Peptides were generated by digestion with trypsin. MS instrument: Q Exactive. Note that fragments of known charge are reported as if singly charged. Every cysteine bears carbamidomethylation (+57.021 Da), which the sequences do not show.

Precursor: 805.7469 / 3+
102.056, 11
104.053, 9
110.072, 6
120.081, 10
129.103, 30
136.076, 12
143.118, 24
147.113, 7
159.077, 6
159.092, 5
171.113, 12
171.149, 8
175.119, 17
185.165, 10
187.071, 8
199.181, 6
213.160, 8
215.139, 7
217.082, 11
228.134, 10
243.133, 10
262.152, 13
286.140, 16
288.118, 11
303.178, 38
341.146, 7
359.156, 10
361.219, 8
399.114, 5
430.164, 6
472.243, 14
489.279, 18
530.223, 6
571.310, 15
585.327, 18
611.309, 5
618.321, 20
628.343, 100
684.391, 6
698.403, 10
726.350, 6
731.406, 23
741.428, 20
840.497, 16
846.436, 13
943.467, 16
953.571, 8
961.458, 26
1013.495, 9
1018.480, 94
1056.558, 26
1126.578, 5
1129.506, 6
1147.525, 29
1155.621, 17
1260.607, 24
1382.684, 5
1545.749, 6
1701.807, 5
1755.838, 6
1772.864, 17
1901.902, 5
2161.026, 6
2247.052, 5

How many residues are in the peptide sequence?
Number of residues: 22.

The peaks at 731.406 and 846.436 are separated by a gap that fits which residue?
A difference of 115.030 is observed; it matches aspartate (D), residue mass 115.027.

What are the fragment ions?
imm. E: 102.056
internal-DA-CO: 159.077
y1: 175.119
internal-LV-CO: 185.165
internal-DA: 187.071
internal-LV: 213.160
internal-EL-CO: 215.139
b2: 217.082
internal-QV: 228.134
internal-EL: 243.133
y2: 262.152
b3: 288.118
b4-H2O: 341.146
b4: 359.156
y3: 361.219
b5: 472.243
y4: 489.279
b6: 571.310
y5: 618.321
y6: 731.406
y7: 846.436
b9: 943.467
y8: 961.458
y9: 1018.480
b10: 1056.558
y10-H2O: 1129.506
y10: 1147.525
b11: 1155.621
y11: 1260.607

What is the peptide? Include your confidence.
TDAALVKDELVLEGN(deam)DLEQVSR 99%

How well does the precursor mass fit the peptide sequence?
Compared with the calculated m/z (805.7465), the error amounts to +0.5 ppm.

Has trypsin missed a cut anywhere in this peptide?
Yes: after K7 (1 in all).